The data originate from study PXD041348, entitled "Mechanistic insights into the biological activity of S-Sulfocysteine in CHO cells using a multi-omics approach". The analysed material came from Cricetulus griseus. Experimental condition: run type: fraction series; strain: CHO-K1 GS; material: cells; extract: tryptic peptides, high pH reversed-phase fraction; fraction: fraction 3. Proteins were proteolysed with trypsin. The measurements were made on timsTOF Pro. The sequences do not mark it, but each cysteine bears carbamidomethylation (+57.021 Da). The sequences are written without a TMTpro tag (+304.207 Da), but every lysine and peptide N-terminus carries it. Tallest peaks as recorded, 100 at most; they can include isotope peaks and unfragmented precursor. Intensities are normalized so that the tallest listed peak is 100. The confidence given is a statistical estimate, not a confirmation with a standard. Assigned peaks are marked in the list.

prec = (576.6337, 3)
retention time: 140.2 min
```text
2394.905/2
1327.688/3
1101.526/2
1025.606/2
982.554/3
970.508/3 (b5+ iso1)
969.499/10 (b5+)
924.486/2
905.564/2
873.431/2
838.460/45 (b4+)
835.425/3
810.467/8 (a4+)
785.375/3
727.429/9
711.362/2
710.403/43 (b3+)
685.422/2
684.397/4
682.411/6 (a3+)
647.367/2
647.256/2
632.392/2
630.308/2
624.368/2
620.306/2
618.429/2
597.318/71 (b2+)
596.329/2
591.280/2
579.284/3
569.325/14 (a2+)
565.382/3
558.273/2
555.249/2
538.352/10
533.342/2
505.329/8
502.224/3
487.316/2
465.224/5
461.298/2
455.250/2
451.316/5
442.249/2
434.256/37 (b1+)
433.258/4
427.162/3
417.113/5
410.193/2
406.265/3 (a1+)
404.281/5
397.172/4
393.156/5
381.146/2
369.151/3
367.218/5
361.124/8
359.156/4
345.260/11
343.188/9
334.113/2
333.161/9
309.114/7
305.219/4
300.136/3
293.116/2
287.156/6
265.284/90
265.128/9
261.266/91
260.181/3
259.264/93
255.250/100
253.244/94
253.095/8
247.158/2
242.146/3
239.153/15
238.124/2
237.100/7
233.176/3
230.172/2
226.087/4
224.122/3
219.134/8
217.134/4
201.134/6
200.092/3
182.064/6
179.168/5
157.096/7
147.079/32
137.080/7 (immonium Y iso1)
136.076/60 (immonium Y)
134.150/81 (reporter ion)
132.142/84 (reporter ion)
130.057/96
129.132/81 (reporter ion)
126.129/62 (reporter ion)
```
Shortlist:
  EYLQMLQNGSLQ (0.90)
PTMs: only the fixed ones | Theoretical neutral mass: 1726.8885 Da | Precursor mass error: -5.3 ppm | Backbone bonds with an ion: 5 of 11